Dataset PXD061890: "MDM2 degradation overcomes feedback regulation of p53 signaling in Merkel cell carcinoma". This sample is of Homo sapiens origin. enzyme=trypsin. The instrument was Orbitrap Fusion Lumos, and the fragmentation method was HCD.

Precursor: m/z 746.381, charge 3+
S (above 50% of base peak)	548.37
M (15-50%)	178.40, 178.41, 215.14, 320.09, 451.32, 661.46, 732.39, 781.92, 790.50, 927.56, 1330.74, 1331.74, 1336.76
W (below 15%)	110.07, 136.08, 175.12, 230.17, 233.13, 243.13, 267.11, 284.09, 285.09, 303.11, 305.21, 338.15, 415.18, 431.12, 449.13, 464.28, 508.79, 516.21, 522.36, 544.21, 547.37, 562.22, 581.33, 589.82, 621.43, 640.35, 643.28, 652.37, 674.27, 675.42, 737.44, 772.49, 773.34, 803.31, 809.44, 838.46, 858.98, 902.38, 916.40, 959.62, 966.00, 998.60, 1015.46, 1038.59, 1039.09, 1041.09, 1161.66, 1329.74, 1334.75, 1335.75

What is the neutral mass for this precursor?
A neutral mass of 2236.121 Da follows from (m/z − 1.00728) × 3.

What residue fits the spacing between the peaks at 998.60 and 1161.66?
That is a gap of 163.06, so it matches tyrosine (Y) (residue mass 163.06).

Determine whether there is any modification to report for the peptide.
Yes, this peptide carries oxidation on M5, carbamidomethylation on C8 and a TMTpro tag on K17.

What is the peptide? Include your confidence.
IEGDM[Oxidation]IVC[Carbamidomethyl]AAYAHELPK[TMTpro] (prob. 99%)

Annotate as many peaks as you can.
451.32 = y1, 548.37 = y2, 661.46 = y3, 790.50 = y4, 927.56 = y5, 464.28 = y5^2+, 998.60 = y6, 1161.66 = y7, 581.33 = y7^2+, 652.37 = y9^2+, 732.39 = y10^2+, 781.92 = y11^2+, 838.46 = y12^2+, 243.13 = b2, 415.18 = b4, 562.22 = b5, 772.49 = y4-H2O, 544.21 = b5-H2O, 916.40 = b8-H2O, 215.14 = a2, 267.11 = int HE, 303.11 = int C[Carbamidomethyl]AA, 320.09 = int GDM[Oxidation], 338.15 = int AHE, 449.13 = int EGDM[Oxidation], 110.07 = immonium H, 136.08 = immonium Y, 305.21 = whole tag

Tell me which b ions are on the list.
b2, b4 and b5.

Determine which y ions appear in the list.
y1, y2, y3, y4, y5, y6, y7, y9, y10, y11 and y12.

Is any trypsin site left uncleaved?
Zero missed sites.